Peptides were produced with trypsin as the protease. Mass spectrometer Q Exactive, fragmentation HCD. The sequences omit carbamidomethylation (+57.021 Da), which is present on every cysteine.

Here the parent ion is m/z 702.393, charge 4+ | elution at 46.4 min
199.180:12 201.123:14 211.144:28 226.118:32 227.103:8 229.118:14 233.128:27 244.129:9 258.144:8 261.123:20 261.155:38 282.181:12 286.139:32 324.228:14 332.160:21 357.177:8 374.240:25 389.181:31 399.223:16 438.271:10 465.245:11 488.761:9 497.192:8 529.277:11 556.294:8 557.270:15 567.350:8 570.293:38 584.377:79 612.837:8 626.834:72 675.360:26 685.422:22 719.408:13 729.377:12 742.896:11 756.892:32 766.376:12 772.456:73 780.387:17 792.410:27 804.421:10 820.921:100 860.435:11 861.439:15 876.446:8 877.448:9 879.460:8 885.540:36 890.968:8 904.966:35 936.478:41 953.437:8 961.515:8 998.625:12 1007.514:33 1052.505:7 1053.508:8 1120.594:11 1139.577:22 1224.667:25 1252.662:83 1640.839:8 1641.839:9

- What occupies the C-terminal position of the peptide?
  Lysine, K.

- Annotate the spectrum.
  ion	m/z
y2 +NK	261.155
y3 +L	374.240
y5 +PL	584.377
y6 +T	685.422
y7 +S	772.456
y8 +L	885.540
y9 +L	998.625
b4	497.192
b6 +IR	766.376
b8 2+ +PL	488.761
b9 +Y	1139.577
b9 2+	570.293
b10 +I	1252.662
b10 2+	626.834
b11 2+ +P	675.360
b12 2+ +Y	756.892
b13 2+ +A	792.410
b14 +G	1640.839
b14 2+	820.921
b16 2+ +PA	904.966
b17 2+ +L	961.515
y2-NH3	244.129
y5-NH3	567.350
b15-H2O 2+	860.435
a10	1224.667
internal LS	201.123
internal PL	211.144
internal AGP	226.118
internal PY-CO	233.128
internal PY	261.123
internal PAL	282.181
internal STP	286.139
internal PLL	324.228
internal PYA	332.160
internal PYAG	389.181
internal LSTP	399.223
internal PLLN	438.271
internal PYAGPA	557.270
b14 isotope	1641.839

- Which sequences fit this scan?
  MNNHIRPLYIPYAGPALLSTPLLNK
Chance of being right: 99%

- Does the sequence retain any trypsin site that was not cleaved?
  The peptide contains none.

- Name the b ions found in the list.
  b4, b6, b8, b9, b10, b11, b12, b13, b14, b16 and b17.

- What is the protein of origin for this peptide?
  NAD-dependent malic enzyme (maeA, B6EK11), residues 1 to 25.